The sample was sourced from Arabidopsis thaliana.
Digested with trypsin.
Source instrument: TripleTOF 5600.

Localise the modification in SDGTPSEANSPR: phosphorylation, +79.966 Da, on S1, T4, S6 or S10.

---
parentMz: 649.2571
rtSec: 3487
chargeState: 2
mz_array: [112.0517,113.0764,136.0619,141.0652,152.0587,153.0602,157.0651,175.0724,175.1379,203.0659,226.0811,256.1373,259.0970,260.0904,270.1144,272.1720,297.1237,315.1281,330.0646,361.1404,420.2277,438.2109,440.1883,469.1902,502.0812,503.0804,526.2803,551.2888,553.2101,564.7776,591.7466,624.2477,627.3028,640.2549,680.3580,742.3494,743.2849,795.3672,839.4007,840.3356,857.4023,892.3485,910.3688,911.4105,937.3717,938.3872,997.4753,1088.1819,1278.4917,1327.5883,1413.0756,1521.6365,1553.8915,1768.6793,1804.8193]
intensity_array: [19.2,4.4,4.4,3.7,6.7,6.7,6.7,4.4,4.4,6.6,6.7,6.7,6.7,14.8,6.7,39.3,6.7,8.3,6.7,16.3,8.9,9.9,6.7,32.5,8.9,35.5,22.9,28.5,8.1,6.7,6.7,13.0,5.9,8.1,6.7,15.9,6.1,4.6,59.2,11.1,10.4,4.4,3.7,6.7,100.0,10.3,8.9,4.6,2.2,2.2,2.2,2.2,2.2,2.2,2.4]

Placement on S10 fits y4+ at 553.2101 and y5+ at 624.2477; placement on S6 does not. b4+ at 361.1404, y8++ at 469.1902 and y8+ at 937.3717 can be matched with the modification on S10, but not with it on T4. For b4+ at 361.1404, y8++ at 469.1902 and y8+ at 937.3717, S10 gives a match and placement on S1 gives none. Answer: S10 (SDGTPSEANS[Phospho]PR).

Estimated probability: 99%
Fragment ions: 272.1720 y2+; 553.2101 y4+; 624.2477 y5+; 840.3356 y7+; 937.3717 y8+; 469.1902 y8++; 203.0659 b2+; 260.0904 b3+; 361.1404 b4+; 526.2803 y5-H3PO4+; 742.3494 y7-H3PO4+; 839.4007 y8-H3PO4+; 997.4753 y10-H3PO4+; 175.0724 a2+; 640.2549 prec-H2O++; 315.1281 int EAN